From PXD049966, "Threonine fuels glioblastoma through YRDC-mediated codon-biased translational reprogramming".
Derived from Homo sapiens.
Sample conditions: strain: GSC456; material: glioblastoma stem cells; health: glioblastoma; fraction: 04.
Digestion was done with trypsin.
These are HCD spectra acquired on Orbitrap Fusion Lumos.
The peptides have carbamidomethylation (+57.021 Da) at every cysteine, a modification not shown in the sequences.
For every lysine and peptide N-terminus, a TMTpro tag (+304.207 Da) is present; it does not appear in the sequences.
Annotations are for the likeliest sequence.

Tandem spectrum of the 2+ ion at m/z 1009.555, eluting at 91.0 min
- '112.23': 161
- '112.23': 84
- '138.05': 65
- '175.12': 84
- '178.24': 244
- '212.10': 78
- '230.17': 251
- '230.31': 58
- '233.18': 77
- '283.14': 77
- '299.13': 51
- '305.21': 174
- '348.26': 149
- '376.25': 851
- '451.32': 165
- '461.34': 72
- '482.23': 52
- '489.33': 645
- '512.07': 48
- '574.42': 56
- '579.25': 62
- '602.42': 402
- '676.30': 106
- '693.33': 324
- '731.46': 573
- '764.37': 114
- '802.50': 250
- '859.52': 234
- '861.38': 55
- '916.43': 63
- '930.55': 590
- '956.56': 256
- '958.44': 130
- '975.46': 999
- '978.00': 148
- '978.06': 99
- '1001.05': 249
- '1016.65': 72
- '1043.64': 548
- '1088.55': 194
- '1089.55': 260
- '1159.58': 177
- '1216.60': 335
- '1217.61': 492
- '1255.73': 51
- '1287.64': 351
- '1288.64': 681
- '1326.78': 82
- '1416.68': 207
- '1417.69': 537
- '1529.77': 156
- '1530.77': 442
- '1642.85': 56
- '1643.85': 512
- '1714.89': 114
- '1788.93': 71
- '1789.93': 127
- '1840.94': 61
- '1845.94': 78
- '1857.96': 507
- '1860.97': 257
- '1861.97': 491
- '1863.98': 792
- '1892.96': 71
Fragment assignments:
m/z 975.46: y9
m/z 376.25: b1
m/z 489.33: b2
m/z 930.55: b7
m/z 731.46: b4
m/z 1043.64: b8
m/z 1217.61: y12 M+1
m/z 602.42: b3
m/z 1287.64: y13
m/z 1216.60: y12
m/z 693.33: y6
m/z 1089.55: y10 M+1
m/z 802.50: b5
m/z 1001.05: precursor-NH3^2
m/z 859.52: b6
m/z 1416.68: y14
m/z 1088.55: y10
m/z 1159.58: y11
m/z 305.21: cleaved tag
m/z 1529.77: y15
m/z 348.26: a1
m/z 958.44: y9-NH3
m/z 764.37: y7
m/z 676.30: y6-NH3
m/z 175.12: y1
m/z 212.10: internal-PN
m/z 283.14: internal-PNA
m/z 461.34: a2
m/z 579.25: y5-NH3
m/z 574.42: a3
m/z 1642.85: y16
m/z 861.38: y8-NH3
m/z 482.23: y4
m/z 299.13: internal-PNS
Peptide: ALLEAGALPNAPNSYGR, near certain, 99%
Modifications: only the fixed ones
Theoretical neutral mass: 2017.0917 Da
Explained intensity: 58%
Protein: Cyclin-dependent kinase inhibitor 2A (CDKN2A, P42771)
Stretches of unproven order: P9-N10, P12-N13, S14-G16